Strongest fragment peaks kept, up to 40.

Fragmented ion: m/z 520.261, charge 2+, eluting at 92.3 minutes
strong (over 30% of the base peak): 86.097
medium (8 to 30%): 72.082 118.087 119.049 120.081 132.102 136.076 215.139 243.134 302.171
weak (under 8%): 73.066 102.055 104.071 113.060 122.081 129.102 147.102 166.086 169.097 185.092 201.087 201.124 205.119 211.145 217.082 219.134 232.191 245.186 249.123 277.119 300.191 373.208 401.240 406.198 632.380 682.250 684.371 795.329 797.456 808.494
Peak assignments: y1 +L 132.102; y2 +S 219.134; b2 +FE 277.119; y2-H2O 201.124; a2 249.123; int. PL 211.145; imm(L/I) 86.097; imm(E) 102.055; imm(F) 120.081; imm(Y) 136.076
Top candidate: FENPLYGSL
P(correct): 90%
PTMs: none
Chemical formula: C49H70N10O15
Calculated mass: 1038.5022 Da
Cleavages seen: 3 of 8
Protein's organism: Homo sapiens
Neutral mass: 1038.507 Da

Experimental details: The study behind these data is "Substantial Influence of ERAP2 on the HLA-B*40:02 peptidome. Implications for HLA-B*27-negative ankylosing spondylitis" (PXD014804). The sample was prepared from Homo sapiens. Sample details: strain: HMy2.C1R transfected with HLA-B*40:02; material: B lymphoblastoid cells; extract: HLA class I-bound peptides (W6/32 immunoaffinity, acid elution). No protease digestion was performed before the peptides were measured. Mass spectrometer: Q Exactive. Fragmentation method: HCD.